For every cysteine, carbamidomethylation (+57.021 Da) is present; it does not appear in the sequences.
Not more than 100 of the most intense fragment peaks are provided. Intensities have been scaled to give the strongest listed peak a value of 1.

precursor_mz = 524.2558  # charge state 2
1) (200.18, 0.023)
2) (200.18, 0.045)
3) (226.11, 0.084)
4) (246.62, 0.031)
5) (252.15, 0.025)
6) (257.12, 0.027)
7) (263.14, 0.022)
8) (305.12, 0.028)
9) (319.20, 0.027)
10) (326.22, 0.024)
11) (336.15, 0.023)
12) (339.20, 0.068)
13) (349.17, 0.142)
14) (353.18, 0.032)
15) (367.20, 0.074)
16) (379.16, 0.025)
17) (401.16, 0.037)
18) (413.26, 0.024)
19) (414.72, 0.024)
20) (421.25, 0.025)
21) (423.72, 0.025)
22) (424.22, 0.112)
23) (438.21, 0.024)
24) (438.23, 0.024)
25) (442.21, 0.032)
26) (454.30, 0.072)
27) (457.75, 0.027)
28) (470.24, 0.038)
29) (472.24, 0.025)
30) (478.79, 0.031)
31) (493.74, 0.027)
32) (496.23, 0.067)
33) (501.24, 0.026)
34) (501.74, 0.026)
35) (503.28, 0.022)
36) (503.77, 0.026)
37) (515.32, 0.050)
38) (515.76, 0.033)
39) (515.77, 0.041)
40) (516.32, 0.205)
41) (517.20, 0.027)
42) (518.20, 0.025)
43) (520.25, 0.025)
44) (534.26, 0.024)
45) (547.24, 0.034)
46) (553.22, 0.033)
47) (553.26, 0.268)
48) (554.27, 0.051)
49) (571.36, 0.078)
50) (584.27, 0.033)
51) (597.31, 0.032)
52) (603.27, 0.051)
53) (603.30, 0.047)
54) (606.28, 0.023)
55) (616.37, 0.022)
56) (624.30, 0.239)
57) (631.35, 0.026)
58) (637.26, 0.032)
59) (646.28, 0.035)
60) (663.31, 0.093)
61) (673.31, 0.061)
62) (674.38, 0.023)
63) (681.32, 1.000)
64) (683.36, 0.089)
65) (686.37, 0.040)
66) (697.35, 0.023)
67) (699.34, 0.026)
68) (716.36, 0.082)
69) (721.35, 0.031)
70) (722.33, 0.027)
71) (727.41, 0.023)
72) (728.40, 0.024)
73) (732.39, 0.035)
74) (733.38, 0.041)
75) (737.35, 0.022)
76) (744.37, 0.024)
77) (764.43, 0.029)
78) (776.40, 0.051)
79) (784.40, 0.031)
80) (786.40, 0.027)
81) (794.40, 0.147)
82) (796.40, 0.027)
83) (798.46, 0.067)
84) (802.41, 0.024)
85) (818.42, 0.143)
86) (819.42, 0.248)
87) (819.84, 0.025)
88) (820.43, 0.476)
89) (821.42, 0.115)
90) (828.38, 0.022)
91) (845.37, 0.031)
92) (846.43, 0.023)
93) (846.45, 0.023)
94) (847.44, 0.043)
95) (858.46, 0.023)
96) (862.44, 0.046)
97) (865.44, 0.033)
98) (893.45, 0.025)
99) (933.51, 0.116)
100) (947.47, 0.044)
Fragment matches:
- 226.11: a3
- 339.20: a4
- 349.17: y3
- 367.20: b4
- 424.22: b5
- 496.23: y4
- 534.26: b7-H2O
- 553.26: y5
- 606.28: y6-H2O
- 624.30: y6
- 663.31: y7-H2O
- 681.32: y7
- 699.34: b8
- 776.40: y8-H2O
- 794.40: y8
- 847.44: y9-H2O
- 865.44: y9
Possible sequences:
- (-18.01)-EAALGAGFSDK - leaning
Measured neutral mass: 1046.497 Da

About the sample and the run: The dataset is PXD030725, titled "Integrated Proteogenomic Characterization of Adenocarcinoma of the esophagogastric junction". The sample was sourced from Homo sapiens. Proteomic and phosphoproteomic profiling of esophagogastric junction adenocarcinoma tumors and paired normal adjacent tissues from patients. The design supports tumor versus normal adjacent tissue comparisons and comparison of proteomic subtypes among tumors. Sample conditions: material: esophagogastric junction tissue. Digestion: trypsin. The mass spectrometer was autoflex.